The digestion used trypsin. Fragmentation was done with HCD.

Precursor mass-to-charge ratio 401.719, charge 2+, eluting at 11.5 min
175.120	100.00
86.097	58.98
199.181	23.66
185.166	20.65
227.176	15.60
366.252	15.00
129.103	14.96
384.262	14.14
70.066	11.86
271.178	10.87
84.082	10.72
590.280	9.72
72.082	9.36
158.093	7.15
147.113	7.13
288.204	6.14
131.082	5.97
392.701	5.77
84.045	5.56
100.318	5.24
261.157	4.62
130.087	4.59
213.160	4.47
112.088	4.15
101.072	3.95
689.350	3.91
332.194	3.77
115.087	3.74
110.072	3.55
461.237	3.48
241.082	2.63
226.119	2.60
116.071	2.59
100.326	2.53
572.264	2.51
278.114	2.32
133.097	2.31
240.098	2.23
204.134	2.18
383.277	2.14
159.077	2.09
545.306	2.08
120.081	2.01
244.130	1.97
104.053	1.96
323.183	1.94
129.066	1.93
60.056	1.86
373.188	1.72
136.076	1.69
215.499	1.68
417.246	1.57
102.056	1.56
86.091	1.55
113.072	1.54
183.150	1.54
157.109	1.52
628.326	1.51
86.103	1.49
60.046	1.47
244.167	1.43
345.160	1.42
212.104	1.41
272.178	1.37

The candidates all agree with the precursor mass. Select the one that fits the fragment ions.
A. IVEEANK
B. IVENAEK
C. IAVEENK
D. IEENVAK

It is A, IVEEANK. For the b and y ions, the match counts are 7 for A, 5 for B, 3 for C and 2 for D.

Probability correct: 0.99
Annotated peaks: imm L/I 86.097, a2 185.166, y1-H2O 129.103, imm K-NH3 84.082, y5 590.280, imm V 72.082, y1 147.113, imm E-H2O 84.045, y2 261.157, y1-NH3 130.087, b2 213.160, y6 689.350, y3 332.194, y4 461.237, y5-H2O 572.264, y2-NH3 244.130, imm E 102.056